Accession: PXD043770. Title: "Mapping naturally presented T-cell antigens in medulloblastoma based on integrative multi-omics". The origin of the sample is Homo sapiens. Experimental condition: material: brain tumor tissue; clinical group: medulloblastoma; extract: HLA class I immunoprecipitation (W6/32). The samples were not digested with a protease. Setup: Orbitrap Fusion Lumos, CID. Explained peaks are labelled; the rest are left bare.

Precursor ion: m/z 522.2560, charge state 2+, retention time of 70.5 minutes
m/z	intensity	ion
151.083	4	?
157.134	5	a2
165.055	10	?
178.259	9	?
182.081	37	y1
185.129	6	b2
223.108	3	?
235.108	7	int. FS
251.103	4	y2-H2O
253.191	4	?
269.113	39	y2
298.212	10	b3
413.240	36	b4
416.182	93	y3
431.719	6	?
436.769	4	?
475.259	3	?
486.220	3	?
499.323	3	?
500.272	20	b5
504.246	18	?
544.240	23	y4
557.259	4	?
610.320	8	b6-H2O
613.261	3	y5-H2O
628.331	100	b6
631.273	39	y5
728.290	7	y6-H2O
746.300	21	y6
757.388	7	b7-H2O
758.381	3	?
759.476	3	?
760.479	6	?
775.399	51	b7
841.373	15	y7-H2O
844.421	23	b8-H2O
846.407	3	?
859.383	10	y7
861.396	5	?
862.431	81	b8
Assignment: ALLDSQFSY
Confidence in the match: high
Mods: none
Precursor error: +0.3 ppm
Observed mass: 1042.497 Da
Residues the ladder does not order: A1-L2